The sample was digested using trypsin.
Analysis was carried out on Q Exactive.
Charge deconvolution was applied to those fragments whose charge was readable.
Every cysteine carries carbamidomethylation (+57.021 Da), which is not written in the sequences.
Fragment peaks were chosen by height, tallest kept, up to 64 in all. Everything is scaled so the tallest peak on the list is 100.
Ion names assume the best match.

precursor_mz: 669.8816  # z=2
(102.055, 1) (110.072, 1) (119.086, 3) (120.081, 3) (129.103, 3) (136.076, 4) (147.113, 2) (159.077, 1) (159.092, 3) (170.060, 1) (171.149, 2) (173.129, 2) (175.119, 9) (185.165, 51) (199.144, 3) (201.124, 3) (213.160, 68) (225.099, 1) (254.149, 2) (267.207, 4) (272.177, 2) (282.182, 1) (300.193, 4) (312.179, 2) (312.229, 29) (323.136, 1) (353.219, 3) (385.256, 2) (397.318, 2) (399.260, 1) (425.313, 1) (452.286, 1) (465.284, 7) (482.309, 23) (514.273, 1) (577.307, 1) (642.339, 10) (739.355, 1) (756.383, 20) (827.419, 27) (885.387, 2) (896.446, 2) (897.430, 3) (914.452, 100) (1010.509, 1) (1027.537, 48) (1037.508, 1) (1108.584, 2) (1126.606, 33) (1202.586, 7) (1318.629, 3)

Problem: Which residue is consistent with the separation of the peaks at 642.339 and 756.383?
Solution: The difference is 114.044, which corresponds to asparagine (N), residue mass 114.043.

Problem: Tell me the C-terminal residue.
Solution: Arginine, symbol R.

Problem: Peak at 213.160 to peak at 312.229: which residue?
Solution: Difference 99.069, in line with valine (V) (residue mass 99.068).

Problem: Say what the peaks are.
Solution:
| m/z | ion |
|---|---|
| 159.077 | internal SA |
| 171.149 | internal VV-CO |
| 173.129 | internal IS-CO |
| 175.119 | y1 |
| 185.165 | a2 |
| 199.144 | internal VV |
| 201.124 | internal IS |
| 213.160 | b2 |
| 282.182 | internal VIS-H2O |
| 300.193 | internal VIS |
| 312.229 | b3 |
| 385.256 | y3 |
| 397.318 | a4 |
| 399.260 | internal VVIS |
| 425.313 | b4 |
| 465.284 | y4-NH3 |
| 482.309 | y4 |
| 514.273 | y9 2+ |
| 642.339 | y5 |
| 739.355 | y6-NH3 |
| 756.383 | y6 |
| 827.419 | y7 |
| 896.446 | y8-H2O |
| 897.430 | y8-NH3 |
| 914.452 | y8 |
| 1010.509 | y9-NH3 |
| 1027.537 | y9 |
| 1108.584 | y10-H2O |
| 1126.606 | y10 |

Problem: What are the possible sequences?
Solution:
  LVVISANCPPIR [0.99]

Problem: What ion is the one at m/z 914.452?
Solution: m/z 914.452 = y8; the last 8 residues (SANCPPIR), charge 1+.

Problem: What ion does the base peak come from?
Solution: m/z 914.452, ion y8, the last 8 residues (SANCPPIR), charge 1+.

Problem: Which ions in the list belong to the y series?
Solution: y1, y3, y4, y5, y6, y7, y8, y9 and y10.